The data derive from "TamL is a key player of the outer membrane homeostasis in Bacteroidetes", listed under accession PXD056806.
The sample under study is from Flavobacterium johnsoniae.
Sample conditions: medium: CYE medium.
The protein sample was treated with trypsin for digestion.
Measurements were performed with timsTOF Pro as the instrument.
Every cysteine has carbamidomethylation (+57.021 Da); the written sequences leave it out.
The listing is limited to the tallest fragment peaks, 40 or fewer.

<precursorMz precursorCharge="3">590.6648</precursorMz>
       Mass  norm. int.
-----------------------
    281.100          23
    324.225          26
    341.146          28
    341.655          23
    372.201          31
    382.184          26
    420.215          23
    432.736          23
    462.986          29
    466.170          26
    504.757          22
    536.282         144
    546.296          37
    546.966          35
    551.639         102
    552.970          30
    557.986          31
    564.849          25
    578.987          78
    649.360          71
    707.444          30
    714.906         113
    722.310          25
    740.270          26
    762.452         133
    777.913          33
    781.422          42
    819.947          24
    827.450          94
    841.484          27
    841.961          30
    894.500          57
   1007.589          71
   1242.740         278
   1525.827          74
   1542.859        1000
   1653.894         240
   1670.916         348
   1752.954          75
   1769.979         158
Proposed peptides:
* VQNWNRPILIFQGGK - 99%
Mods: none
Chemical formula: C82H128N24O20
Theoretical neutral mass: 1768.9737 Da
Precursor mass error: -0.6 ppm
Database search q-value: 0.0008
Peak labels: 536.282 -> y5; 564.849 -> y10++; 649.360 -> y6; 714.906 -> y12++; 762.452 -> y7; 827.450 -> y14-NH3++; 1242.740 -> y11; 1525.827 -> y13-NH3; 1542.859 -> y13; 1653.894 -> y14-NH3; 1670.916 -> y14; 1769.979 -> precursor